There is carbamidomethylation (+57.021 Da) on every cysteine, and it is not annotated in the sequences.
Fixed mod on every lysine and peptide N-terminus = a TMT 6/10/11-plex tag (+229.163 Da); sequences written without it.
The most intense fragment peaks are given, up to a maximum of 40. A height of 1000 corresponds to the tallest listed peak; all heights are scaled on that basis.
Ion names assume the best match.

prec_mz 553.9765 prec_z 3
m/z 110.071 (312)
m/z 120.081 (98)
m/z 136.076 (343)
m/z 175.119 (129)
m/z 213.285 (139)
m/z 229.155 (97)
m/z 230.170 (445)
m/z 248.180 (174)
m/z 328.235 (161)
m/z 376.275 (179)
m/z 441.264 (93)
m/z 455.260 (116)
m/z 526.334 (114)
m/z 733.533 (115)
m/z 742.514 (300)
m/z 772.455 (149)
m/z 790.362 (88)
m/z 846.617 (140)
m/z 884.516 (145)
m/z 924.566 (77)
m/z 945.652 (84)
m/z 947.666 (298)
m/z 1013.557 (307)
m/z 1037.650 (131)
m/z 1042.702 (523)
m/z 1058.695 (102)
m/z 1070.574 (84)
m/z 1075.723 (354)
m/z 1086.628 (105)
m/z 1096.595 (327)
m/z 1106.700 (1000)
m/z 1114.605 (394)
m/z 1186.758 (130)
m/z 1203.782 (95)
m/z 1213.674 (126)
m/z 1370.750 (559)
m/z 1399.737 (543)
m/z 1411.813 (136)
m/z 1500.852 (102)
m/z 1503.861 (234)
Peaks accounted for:
  924.57 b4
  1037.65 b5
  1370.75 b8
  110.07 imm H
  230.17 whole tag
Assignment: KHEALMSDLSA
Chance of being right: 35%
Lower-ranked matches: anything else (prob. 65%)
Measured neutral mass: 1658.908 Da

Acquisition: The sample was sourced from Homo sapiens. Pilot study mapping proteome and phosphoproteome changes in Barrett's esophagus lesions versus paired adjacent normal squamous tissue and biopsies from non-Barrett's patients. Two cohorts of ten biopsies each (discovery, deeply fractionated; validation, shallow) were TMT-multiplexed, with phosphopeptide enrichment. Sample conditions: material: esophageal biopsy; multiplexed: Barrett's esophagus, paired adjacent normal and non-Barrett's control biopsies. enzyme=trypsin. The spectra were recorded on Q Exactive HF-X. Where isotope peaks gave a fragment's charge, it was converted to its singly charged m/z.